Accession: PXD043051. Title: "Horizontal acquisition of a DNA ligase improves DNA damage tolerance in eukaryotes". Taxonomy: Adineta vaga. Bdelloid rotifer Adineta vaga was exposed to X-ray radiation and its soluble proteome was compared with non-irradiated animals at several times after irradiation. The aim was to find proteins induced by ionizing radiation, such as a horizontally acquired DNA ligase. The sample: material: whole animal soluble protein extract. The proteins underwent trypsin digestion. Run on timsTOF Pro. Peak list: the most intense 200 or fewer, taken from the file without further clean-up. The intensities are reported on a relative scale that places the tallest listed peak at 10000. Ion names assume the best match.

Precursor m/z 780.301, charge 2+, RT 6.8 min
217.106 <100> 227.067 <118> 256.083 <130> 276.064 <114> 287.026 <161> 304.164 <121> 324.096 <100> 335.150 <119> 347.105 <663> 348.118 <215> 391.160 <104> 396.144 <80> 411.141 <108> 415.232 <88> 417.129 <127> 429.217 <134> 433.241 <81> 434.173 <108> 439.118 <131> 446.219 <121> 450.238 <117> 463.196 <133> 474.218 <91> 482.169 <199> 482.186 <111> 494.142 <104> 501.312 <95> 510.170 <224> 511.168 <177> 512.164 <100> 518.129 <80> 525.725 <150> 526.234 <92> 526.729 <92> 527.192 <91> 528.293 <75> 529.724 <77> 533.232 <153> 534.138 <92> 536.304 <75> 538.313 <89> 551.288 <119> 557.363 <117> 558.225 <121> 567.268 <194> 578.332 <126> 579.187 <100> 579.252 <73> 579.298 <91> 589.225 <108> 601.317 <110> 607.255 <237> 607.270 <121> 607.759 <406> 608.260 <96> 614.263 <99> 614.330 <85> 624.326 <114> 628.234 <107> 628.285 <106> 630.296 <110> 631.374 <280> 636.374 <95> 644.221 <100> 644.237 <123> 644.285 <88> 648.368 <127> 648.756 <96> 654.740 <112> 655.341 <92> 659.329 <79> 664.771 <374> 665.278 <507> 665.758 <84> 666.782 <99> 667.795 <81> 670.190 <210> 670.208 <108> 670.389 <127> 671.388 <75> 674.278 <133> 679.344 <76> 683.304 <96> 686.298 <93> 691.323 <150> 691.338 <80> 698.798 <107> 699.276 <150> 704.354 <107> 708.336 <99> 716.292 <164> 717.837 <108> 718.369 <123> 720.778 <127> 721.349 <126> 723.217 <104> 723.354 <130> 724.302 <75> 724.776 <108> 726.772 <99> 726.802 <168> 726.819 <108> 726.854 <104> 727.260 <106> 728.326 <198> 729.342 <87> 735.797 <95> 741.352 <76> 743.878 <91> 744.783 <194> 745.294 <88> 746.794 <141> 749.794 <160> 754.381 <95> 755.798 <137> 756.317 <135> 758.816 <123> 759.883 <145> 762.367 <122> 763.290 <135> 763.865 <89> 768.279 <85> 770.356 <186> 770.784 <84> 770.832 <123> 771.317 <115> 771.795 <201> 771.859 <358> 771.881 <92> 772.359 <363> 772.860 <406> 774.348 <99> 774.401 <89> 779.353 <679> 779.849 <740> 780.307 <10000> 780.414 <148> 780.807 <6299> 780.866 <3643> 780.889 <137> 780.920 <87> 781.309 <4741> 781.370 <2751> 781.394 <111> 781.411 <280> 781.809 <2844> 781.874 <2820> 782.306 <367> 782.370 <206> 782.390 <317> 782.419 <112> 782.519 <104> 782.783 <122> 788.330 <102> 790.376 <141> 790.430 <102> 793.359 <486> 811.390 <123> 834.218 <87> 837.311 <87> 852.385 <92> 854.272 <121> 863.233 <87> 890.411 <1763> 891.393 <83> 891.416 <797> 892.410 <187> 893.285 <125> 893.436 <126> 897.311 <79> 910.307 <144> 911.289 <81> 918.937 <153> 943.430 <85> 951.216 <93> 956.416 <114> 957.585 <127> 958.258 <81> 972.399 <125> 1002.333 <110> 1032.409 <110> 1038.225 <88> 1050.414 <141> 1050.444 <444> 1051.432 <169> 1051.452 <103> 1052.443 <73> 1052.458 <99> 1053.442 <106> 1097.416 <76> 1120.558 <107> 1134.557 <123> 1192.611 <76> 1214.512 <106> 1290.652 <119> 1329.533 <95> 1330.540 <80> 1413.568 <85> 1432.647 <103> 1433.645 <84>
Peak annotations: 335.150: y_2+ | 793.359: y_6+ | 890.411: y_7+ | 1050.444: y_8+ | 525.725: y_8++ | 607.255: y_9++ | 664.771: y_10++ | 744.783: y_11++ | 347.105: b_3+ | 510.170: b_4+ | 670.190: b_5+ | 854.272: b_7+ | 1097.416: b_9+ | 482.169: a_4+ | 771.795: precursor-NH3++ | 780.307: precursor++ | 665.278: y_10++ iso1 | 780.807: precursor++ iso1 | 891.416: y_7+ iso1 | 1051.452: y_8+ iso1 | 1052.458: y_8+ iso2
Shortlist: {"AC(+57.02)DYC(+57.02)PSKDQC(+57.02)R": "confident"}
PTMs: carbamidomethylation on C2, carbamidomethylation on C5 and carbamidomethylation on C11
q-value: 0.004
Measured neutral mass: 1558.587 Da
Residues whose order the peaks leave open: K8-D9, C11-R12